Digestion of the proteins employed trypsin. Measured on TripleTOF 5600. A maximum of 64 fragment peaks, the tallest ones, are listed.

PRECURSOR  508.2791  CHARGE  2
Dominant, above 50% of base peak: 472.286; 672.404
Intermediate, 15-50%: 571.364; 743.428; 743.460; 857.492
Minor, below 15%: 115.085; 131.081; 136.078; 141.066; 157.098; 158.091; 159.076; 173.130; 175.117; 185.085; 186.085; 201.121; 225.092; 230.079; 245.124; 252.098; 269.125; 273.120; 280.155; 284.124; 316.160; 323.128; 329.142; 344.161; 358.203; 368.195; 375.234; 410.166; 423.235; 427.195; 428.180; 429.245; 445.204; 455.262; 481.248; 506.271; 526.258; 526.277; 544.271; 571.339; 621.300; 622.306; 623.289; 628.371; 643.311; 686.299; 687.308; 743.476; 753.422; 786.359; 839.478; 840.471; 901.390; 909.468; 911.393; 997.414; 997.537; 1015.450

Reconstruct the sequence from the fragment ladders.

Precursor (2+) at m/z 508.2791: neutral mass 1014.544 Da.

The y series is read from the C-terminus and starts from water plus a proton (19.018):
y1 175.117: +156.099 = R
y3 375.234: +200.117 = a mass that would fit L/I + S, or T + V
y4 472.286: +97.052 = P
y5 571.364: +99.078 = V
y6 672.404: +101.040 = T
y8 857.492: +185.088 = a mass that would fit A + N, or G + Q
Difference between MH+ and the last y ion: 158.06 = a mass that would fit A + S, or G + T

Reading from the N-terminal end, the b series starts at a proton (1.007):
b2 159.076: +158.069 = a mass that would fit A + S, or G + T
b3 273.120: +114.044 = N
b4 344.161: +71.041 = A
b5 445.204: +101.043 = T
b6 544.271: +99.067 = V

What the steps support is <158.069>NATVP<200.117>R; they leave the rest open.

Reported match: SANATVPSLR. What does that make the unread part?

- SA: calculated 158.069, observed 158.069
- SL: calculated 200.116, observed 200.117
Peptide mass: 1014.546 Da (calculated).

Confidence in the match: 0.99
Interpreted peaks:
175.12: y1
375.23: y3
472.29: y4
571.36: y5
672.40: y6
857.49: y8
429.25: y8^2+
159.08: b2
273.12: b3
344.16: b4
445.20: b5
544.27: b6
158.09: y1-NH3
358.20: y3-NH3
455.26: y4-NH3
839.48: y8-H2O
141.07: b2-H2O
427.20: b5-H2O
428.18: b5-NH3
526.26: b6-H2O
131.08: a2
245.12: a3
316.16: a4
173.13: TV-CO internal
186.09: AN internal
201.12: TV internal